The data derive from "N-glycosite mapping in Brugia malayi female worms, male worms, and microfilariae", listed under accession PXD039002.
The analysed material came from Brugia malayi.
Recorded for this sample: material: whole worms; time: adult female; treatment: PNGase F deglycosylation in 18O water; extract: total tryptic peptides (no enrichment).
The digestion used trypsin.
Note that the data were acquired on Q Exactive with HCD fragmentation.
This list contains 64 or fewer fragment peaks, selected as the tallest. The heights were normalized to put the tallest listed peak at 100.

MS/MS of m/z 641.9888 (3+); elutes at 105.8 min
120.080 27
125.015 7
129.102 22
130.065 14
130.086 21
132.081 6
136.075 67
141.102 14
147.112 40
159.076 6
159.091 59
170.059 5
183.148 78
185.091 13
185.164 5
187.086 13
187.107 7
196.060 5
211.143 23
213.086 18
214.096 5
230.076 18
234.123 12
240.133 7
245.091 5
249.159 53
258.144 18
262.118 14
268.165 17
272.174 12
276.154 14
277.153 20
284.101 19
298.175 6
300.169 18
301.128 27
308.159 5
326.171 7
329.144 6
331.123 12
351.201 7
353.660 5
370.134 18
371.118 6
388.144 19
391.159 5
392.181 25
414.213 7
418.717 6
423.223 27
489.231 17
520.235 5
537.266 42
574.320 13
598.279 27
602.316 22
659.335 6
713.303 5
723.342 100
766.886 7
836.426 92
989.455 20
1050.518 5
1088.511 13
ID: IYDPIGTNDVIWNFEK 99%
Modified residues: none
Chemical formula: C90H130N20O27
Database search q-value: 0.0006
Neutral mass: 1922.945 Da
Cleavage: one end was not made by the enzyme
Annotated peaks: immonium F 120.080 | y1-H2O 129.102 | y1-NH3 130.086 | immonium Y 136.075 | y1 147.112 | internal GT 159.076 | immonium W 159.091 | internal PI-CO 183.148 | internal DP-CO 185.091 | internal PI 211.143 | internal DP 213.086 | internal ND 230.076 | internal NF-CO 234.123 | a2 249.159 | y2-H2O 258.144 | internal NF 262.118 | internal PIG 268.165 | internal IW-CO 272.174 | y2 276.154 | b2 277.153 | internal IW 300.169 | internal WN 301.128 | internal DPI 326.171 | internal NDV 329.144 | internal TND 331.123 | y5-NH3 2+ 353.660 | internal GTND 388.144 | internal NFE 391.159 | b3 392.181 | internal IWN 414.213 | y6 2+ 418.717 | y3 423.223 | b4 489.231 | y4-NH3 520.235 | y4 537.266 | a5 574.320 | internal PIGTND 598.279 | b5 602.316 | b6 659.335 | y5 723.342 | y13 2+ 766.886 | y6 836.426 | b9 989.455 | y8 1050.518 | b10 1088.511